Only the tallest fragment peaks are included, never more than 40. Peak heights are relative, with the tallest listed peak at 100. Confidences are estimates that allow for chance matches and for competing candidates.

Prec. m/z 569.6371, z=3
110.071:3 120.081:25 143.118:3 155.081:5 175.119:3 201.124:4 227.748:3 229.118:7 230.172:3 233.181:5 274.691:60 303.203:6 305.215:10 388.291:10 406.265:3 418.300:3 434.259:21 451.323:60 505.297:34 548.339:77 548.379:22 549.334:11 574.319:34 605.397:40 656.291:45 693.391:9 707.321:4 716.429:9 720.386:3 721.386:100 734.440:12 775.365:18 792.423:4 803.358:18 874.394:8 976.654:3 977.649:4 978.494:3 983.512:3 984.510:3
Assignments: {"451.323": "y1 +K(tmtpro)", "548.379": "y2 +P", "274.691": "y2++", "605.397": "y3 +G", "303.203": "y3++", "734.440": "y4 +E", "434.259": "b1 +(tmtpro)-E", "505.297": "b2 +A", "656.291": "b3 +C(triox)", "803.358": "b4 +F", "874.394": "b5 +A", "716.429": "y4-H2O", "406.265": "a1", "775.365": "a4", "155.081": "internal GP", "201.124": "internal VE-CO", "229.118": "internal VE", "120.081": "immonium F", "305.215": "cleaved tag"}
Peptide matches: {"(tmtpro)-EAC(triox)FAVEGPK(tmtpro)": 0.90}
Modified residues: a TMTpro tag on the N-terminus, trioxidation on C3 and a TMTpro tag on K10 | Monoisotopic mass: 1705.8842 Da | Intensity explained: 58% | Backbone bonds with an ion: 9 of 9 | Protein's organism: Bos taurus | Order taken from the database: none

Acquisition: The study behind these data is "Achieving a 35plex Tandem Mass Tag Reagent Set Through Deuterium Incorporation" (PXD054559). Source species: Homo sapiens. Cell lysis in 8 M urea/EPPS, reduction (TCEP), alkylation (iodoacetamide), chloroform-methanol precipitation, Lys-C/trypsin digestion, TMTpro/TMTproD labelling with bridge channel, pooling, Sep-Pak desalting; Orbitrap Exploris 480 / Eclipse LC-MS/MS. Experimental condition: material: cells. Protein digestion was performed with trypsin. The method of fragmentation was HCD.